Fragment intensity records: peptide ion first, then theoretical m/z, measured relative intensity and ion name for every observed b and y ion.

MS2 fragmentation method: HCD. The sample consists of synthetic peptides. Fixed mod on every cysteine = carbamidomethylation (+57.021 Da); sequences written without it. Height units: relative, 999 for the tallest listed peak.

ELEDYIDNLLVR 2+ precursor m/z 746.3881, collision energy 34
175.119 Th, 684 "y1"
243.134 Th, 564 "b2"
274.187 Th, 94 "y2"
365.216 Th, 68 "y6++"
387.271 Th, 177 "y3"
487.203 Th, 64 "b4"
500.355 Th, 116 "y4"
614.398 Th, 415 "y5"
729.425 Th, 999 "y6"
842.509 Th, 792 "y7"
1005.573 Th, 551 "y8"
1120.600 Th, 682 "y9"
1249.642 Th, 492 "y10"

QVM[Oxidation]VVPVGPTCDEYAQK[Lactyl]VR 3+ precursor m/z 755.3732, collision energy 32
175.119 Th, 999 "y1"
228.134 Th, 255 "b2"
274.187 Th, 281 "y2"
375.170 Th, 273 "b3"
474.238 Th, 561 "b4"
474.303 Th, 241 "y3"
483.256 Th, 40 "y7++"
573.307 Th, 568 "b5"
602.362 Th, 488 "y4"
670.359 Th, 147 "b6"
673.399 Th, 748 "y5"
748.346 Th, 46 "y12++"
769.428 Th, 22 "b7"
826.449 Th, 237 "b8"
836.462 Th, 651 "y6"
965.505 Th, 113 "y7"
1024.550 Th, 16 "b10"
1080.532 Th, 205 "y8"
1299.607 Th, 151 "b12"
1341.610 Th, 17 "y10"
1495.685 Th, 39 "y12"

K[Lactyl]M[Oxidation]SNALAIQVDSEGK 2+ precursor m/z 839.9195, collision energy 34
147.113 Th, 400 "y1"
204.134 Th, 506 "y2"
348.159 Th, 724 "b2"
420.209 Th, 533 "y4"
435.191 Th, 258 "b3"
530.288 Th, 418 "y10++"
535.236 Th, 752 "y5"
620.271 Th, 205 "b5"
634.304 Th, 927 "y6"
762.363 Th, 819 "y7"
804.392 Th, 165 "b7"
875.447 Th, 720 "y8"
917.476 Th, 167 "b8"
946.484 Th, 999 "y9"
1059.568 Th, 777 "y10"
1130.605 Th, 425 "y11"
1244.648 Th, 156 "y12"
1331.680 Th, 842 "y13"

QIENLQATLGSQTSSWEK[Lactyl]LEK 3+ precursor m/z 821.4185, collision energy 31
147.113 Th, 999 "y1"
242.150 Th, 630 "b2"
276.155 Th, 267 "y2"
295.181 Th, 29 "y4++"
389.239 Th, 320 "y3"
485.235 Th, 92 "b4"
496.258 Th, 345 "y7++"
589.356 Th, 173 "y4"
590.298 Th, 89 "y9++"
598.320 Th, 95 "b5"
697.844 Th, 78 "y11++"
718.398 Th, 302 "y5"
726.378 Th, 133 "b6"
797.415 Th, 156 "b7"
898.463 Th, 50 "b8"
904.477 Th, 405 "y6"
989.510 Th, 46 "y17++"
991.509 Th, 437 "y7"
1011.547 Th, 311 "b9"
1078.542 Th, 550 "y8"
1155.600 Th, 31 "b11"
1179.589 Th, 242 "y9"
1307.648 Th, 15 "y10"
1394.680 Th, 64 "y11"
1451.701 Th, 328 "y12"
1873.893 Th, 170 "b17"

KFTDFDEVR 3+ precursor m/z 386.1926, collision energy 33
175.119 Th, 939 "y1"
274.187 Th, 999 "y2"
276.171 Th, 157 "b2"
377.218 Th, 158 "b3"
403.230 Th, 627 "y3"
492.245 Th, 479 "b4"
518.257 Th, 628 "y4"
639.314 Th, 72 "b5"
665.325 Th, 51 "y5"
754.341 Th, 40 "b6"

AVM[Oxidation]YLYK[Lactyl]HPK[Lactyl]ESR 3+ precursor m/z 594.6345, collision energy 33
171.113 Th, 292 "b2"
175.119 Th, 143 "y1"
262.151 Th, 202 "y2"
318.148 Th, 187 "b3"
344.685 Th, 199 "y5++"
391.194 Th, 40 "y3"
413.214 Th, 157 "y6++"
481.212 Th, 46 "b4"
513.272 Th, 126 "y7++"
591.310 Th, 57 "y4"
594.804 Th, 269 "y8++"
651.346 Th, 233 "y9++"
688.362 Th, 999 "y5"
732.878 Th, 314 "y10++"
760.876 Th, 22 "b11++"
806.395 Th, 113 "y11++"
825.421 Th, 534 "y6"
1025.537 Th, 223 "y7"
1188.601 Th, 260 "y8"
1301.685 Th, 81 "y9"

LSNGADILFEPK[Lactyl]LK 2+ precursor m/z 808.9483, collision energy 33
147.113 Th, 999 "y1"
201.123 Th, 355 "b2"
260.197 Th, 87 "y2"
315.166 Th, 173 "b3"
460.313 Th, 419 "y3"
557.366 Th, 669 "y4"
686.408 Th, 74 "y5"
833.477 Th, 236 "y6"
946.561 Th, 309 "y7"
1157.584 Th, 264 "b11"
1174.672 Th, 136 "y9"

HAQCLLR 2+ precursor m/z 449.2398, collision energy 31
175.119 Th, 601 "y1"
209.103 Th, 795 "b2"
249.100 Th, 43 "b4++"
281.163 Th, 2 "y4++"
288.203 Th, 106 "y2"
337.162 Th, 33 "b3"
362.184 Th, 13 "b6++"
380.710 Th, 12 "y6++"
401.287 Th, 7 "y3"
497.193 Th, 36 "b4"
561.318 Th, 128 "y4"
610.277 Th, 44 "b5"
689.376 Th, 667 "y5"
723.361 Th, 46 "b6"
760.413 Th, 999 "y6"

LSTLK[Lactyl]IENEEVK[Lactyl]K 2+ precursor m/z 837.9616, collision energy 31
147.113 Th, 540 "y1"
201.123 Th, 449 "b2"
302.171 Th, 253 "b3"
347.229 Th, 999 "y2"
415.255 Th, 312 "b4"
446.297 Th, 202 "y3"
486.274 Th, 36 "b8++"
575.340 Th, 212 "y4"
615.371 Th, 163 "b5"
630.838 Th, 23 "y9++"
704.383 Th, 95 "y5"
728.455 Th, 40 "b6"
737.904 Th, 28 "y11++"
818.425 Th, 297 "y6"
947.468 Th, 704 "y7"
971.541 Th, 19 "b8"
1060.552 Th, 605 "y8"
1100.583 Th, 7 "b9"
1229.626 Th, 11 "b10"
1260.668 Th, 346 "y9"
1373.752 Th, 35 "y10"
1474.800 Th, 13 "y11"
1561.832 Th, 29 "y12"

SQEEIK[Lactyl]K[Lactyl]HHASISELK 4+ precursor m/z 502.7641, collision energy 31
147.113 Th, 999 "y1"
216.098 Th, 626 "b2"
260.197 Th, 853 "y2"
295.181 Th, 13 "y5++"
341.186 Th, 67 "y9+++"
345.140 Th, 59 "b3"
374.216 Th, 6 "y7++"
389.239 Th, 61 "y3"
407.891 Th, 23 "y10+++"
442.745 Th, 109 "y8++"
444.890 Th, 33 "b10+++"
473.900 Th, 44 "b11+++"
474.183 Th, 13 "b4"
474.596 Th, 130 "y11+++"
494.253 Th, 468 "b7++"
511.275 Th, 336 "y9++"
512.291 Th, 231 "y12+++"
540.606 Th, 16 "b13+++"
555.305 Th, 37 "y13+++"
589.356 Th, 103 "y5"
598.320 Th, 264 "y14+++"
611.333 Th, 412 "y10++"
621.315 Th, 37 "b15+++"
631.312 Th, 27 "b9++"
641.006 Th, 13 "y15+++"
666.831 Th, 19 "b10++"
676.388 Th, 140 "y6"
710.347 Th, 11 "b11++"
711.391 Th, 685 "y11++"
747.425 Th, 148 "y7"
766.889 Th, 7 "b12++"
767.933 Th, 336 "y12++"
810.405 Th, 3 "b13++"
832.454 Th, 57 "y13++"
884.484 Th, 146 "y8"
1021.543 Th, 20 "y9"

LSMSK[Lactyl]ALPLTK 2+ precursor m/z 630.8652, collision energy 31
147.113 Th, 241 "y1"
201.123 Th, 554 "b2"
248.160 Th, 400 "y2"
332.164 Th, 251 "b3"
361.245 Th, 44 "y3"
419.196 Th, 64 "b4"
421.771 Th, 37 "y7++"
458.297 Th, 999 "y4"
465.287 Th, 113 "y8++"
571.381 Th, 261 "y5"
619.312 Th, 10 "b5"
642.419 Th, 417 "y6"
690.349 Th, 41 "b6"
842.535 Th, 280 "y7"
900.486 Th, 32 "b8"
929.567 Th, 557 "y8"
1060.607 Th, 154 "y9"
1147.639 Th, 205 "y10"

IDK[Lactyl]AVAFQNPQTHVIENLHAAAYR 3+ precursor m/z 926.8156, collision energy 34
175.119 Th, 999 "y1"
229.118 Th, 172 "b2"
338.182 Th, 104 "y2"
409.219 Th, 131 "y3"
409.226 Th, 131 "b7++"
429.234 Th, 758 "b3"
480.257 Th, 159 "y4"
500.271 Th, 318 "b4"
551.294 Th, 187 "y5"
688.353 Th, 276 "y6"
860.450 Th, 639 "y15++"
915.480 Th, 206 "y8"
917.471 Th, 385 "y16++"
1044.522 Th, 408 "y9"
1055.035 Th, 504 "y18++"
1090.553 Th, 561 "y19++"
1140.088 Th, 275 "y20++"
1175.606 Th, 250 "y21++"
1256.675 Th, 335 "y11"
1393.734 Th, 480 "y12"
1494.781 Th, 271 "y13"
1622.840 Th, 118 "y14"
1719.893 Th, 236 "y15"

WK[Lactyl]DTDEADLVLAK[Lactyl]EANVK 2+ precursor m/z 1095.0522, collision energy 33
147.113 Th, 242 "y1"
246.181 Th, 146 "y2"
360.224 Th, 254 "y3"
387.203 Th, 599 "b2"
431.261 Th, 615 "y4"
502.230 Th, 314 "b3"
560.304 Th, 449 "y5"
603.277 Th, 144 "b4"
760.420 Th, 449 "y6"
831.457 Th, 666 "y7"
847.347 Th, 122 "b6"
944.541 Th, 999 "y8"
1043.609 Th, 460 "y9"
1156.694 Th, 382 "y10"
1271.721 Th, 491 "y11"
1342.758 Th, 350 "y12"
1471.800 Th, 154 "y13"
1586.827 Th, 161 "y14"
1687.875 Th, 201 "y15"
1802.902 Th, 303 "y16"

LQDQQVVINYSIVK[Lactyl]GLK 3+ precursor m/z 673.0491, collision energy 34
147.113 Th, 418 "y1"
242.150 Th, 271 "b2"
260.197 Th, 299 "y2"
317.218 Th, 752 "y3"
357.177 Th, 138 "b3"
485.235 Th, 168 "b4"
517.334 Th, 683 "y4"
613.294 Th, 649 "b5"
616.403 Th, 680 "y5"
712.362 Th, 717 "b6"
729.487 Th, 606 "y6"
811.431 Th, 482 "b7"
816.519 Th, 999 "y7"
924.515 Th, 79 "b8"
979.582 Th, 527 "y8"
1093.625 Th, 709 "y9"
1206.709 Th, 313 "y10"